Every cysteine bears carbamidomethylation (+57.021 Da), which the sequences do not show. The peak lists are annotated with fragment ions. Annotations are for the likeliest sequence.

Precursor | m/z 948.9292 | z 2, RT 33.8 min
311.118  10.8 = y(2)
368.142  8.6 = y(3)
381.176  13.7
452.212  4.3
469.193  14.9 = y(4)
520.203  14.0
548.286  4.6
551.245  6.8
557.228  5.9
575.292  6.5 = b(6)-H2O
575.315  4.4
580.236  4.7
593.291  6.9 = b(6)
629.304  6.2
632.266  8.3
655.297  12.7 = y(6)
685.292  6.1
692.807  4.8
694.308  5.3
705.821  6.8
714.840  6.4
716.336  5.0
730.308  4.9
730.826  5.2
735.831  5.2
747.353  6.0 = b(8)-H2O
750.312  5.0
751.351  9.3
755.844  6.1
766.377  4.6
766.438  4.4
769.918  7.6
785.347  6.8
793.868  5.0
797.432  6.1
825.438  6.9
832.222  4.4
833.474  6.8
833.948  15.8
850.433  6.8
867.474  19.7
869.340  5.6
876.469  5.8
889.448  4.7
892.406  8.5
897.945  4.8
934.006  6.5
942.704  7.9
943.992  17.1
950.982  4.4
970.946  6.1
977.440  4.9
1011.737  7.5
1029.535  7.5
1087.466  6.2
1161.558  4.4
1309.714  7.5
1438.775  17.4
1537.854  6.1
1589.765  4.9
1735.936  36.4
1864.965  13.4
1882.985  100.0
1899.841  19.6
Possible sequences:
1. ALTGSYATYDAQVSTGYE, 85%
Calculated mass: 1895.8425 Da
From protein: TonB-dependent receptor (CCNA_01859, A0A0H3C8C8)
Species: Caulobacter vibrioides
Specificity: one end was not made by the enzyme
Order taken from the database: A1-Y6, A7-Q12, V13-S14, Y17-E18

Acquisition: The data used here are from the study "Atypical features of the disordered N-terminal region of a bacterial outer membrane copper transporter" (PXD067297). Sample organism: Caulobacter vibrioides NA1000. The sample: strain: NA1000; medium: PYE. enzyme=trypsin. Run on timsTOF Pro.